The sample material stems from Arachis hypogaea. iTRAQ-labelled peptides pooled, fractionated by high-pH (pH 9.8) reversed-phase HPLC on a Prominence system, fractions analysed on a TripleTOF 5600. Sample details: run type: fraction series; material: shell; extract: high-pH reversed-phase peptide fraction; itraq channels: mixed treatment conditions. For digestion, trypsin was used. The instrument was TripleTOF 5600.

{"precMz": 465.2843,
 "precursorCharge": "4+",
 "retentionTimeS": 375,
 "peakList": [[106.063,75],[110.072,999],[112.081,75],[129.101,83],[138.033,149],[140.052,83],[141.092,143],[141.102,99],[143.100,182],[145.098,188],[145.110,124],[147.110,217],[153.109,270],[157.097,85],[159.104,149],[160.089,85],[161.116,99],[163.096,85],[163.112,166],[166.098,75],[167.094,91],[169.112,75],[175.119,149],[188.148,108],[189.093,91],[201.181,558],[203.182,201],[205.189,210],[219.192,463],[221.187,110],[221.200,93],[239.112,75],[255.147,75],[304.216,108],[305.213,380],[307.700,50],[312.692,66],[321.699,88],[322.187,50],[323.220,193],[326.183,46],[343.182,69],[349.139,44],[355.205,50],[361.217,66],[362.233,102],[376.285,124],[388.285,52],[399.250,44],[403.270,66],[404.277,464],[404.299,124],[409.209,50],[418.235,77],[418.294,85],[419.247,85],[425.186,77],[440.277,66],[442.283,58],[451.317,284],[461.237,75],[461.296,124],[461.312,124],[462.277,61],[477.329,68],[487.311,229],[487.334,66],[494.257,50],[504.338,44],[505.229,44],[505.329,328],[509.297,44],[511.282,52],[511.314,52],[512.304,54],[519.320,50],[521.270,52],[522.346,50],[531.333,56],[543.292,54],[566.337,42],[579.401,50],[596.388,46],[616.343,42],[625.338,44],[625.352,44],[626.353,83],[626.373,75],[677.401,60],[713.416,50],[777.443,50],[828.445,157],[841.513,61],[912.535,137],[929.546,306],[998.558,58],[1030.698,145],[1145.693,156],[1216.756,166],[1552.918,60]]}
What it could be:
1. [iTRAQ8plex]-VTHADFK[iTRAQ8plex]K[iTRAQ8plex] (99%)
Modifications: an iTRAQ 8-plex tag on the N-terminus, an iTRAQ 8-plex tag on K7 and an iTRAQ 8-plex tag on K8; Formula: C64[13C]21H140N21[15N]3O21; Precursor mass error: -8.6 ppm; Intensity explained: 31%; Cleavages seen: 6 of 7; Measured neutral mass: 1857.108 Da
Identified fragments:
- 451.32: y1
- 1030.70: y3
- 1145.69: y4
- 1216.76: y5
- 677.40: y6++
- 404.28: b1
- 505.33: b2
- 321.70: b3++
- 713.42: b4
- 828.45: b5
- 487.31: b2-H2O
- 312.69: b3-H2O++
- 376.29: a1
- 477.33: a2
- 110.07: imm H
- 305.21: cleaved tag